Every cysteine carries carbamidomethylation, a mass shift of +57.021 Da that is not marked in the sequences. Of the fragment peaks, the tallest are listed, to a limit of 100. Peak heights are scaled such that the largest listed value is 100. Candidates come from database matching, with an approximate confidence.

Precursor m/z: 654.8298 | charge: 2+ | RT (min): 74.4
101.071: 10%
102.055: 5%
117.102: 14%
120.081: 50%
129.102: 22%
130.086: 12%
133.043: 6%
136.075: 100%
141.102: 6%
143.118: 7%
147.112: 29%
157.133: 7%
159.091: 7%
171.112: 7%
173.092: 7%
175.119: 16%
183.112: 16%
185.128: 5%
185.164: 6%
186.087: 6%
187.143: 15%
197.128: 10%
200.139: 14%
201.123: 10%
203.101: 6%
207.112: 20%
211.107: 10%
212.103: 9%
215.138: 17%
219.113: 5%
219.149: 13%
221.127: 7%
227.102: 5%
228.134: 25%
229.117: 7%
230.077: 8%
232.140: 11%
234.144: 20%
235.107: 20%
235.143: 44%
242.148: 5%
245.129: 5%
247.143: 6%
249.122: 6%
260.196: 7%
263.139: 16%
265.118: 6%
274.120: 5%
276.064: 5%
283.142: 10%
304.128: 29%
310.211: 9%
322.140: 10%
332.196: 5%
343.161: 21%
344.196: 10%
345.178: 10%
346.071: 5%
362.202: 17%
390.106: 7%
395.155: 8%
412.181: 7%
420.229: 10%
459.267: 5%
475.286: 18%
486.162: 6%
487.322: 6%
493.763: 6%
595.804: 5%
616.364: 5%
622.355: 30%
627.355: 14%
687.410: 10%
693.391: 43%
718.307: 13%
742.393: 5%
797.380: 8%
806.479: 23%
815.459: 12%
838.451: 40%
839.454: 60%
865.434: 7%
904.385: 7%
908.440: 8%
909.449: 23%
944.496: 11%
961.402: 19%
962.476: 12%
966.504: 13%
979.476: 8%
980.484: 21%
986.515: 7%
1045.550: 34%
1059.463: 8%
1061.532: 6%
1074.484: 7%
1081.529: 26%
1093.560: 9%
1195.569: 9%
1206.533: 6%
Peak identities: {"147.112": "y1", "234.144": "y2", "362.202": "y3", "475.286": "y4", "622.355": "y5", "693.391": "y6", "806.479": "y7", "966.504": "y8", "1081.529": "y9", "1195.569": "y10", "228.134": "b2", "343.161": "b3", "129.102": "y1-H2O", "130.086": "y1-NH3", "344.196": "y3-H2O", "345.178": "y3-NH3", "211.107": "b2-NH3", "486.162": "b4-NH3", "200.139": "a2", "332.196": "internal-LAF", "390.106": "internal-NDC", "101.071": "imm. Q", "120.081": "imm. F", "133.043": "imm. C(cam)"}
Putative IDs:
1. LNDCLAFIQSK: highly likely
Elemental formula: C57H93N15O18S
Mass error: -7.1 ppm
Intensity explained: 32%
Bonds covered: 10 of 10
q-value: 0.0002
Protein: Pantothenate kinase 2 (Mp_3g24740, A0AAF6B4G1)
Protein positions: 119-129
Order not fixed by the main ion series: none

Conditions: The biological source of the sample is Marchantia polymorpha. Peptides were generated by digestion with trypsin. Instrument and fragmentation method: Q Exactive Plus, HCD.